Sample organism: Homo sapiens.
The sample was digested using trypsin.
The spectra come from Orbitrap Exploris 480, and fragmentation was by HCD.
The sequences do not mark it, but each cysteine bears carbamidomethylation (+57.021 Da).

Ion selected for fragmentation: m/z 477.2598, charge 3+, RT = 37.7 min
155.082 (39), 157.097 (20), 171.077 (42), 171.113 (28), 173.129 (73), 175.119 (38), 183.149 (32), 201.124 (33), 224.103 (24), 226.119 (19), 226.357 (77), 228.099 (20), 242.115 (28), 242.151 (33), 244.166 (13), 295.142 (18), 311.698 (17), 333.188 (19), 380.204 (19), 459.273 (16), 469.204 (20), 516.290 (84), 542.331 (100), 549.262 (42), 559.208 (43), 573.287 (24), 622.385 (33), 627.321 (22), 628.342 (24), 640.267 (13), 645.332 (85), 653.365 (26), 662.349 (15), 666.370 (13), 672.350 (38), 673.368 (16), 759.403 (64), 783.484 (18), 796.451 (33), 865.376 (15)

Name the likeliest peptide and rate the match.
SLEKDVLEGGNLR
Reliability: 99%

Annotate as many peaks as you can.
173.129 → a2
175.119 → y1
201.124 → b2
459.273 → y4
516.290 → y5
573.287 → b5
627.321 → y6-H2O
628.342 → b12 2+
645.332 → y6
672.350 → b6
Likely interfering peptide: HGFCGIPITDTGR [z=3] - y3 333.188, y5 549.262, b5 559.208, y6 662.349, y7 759.403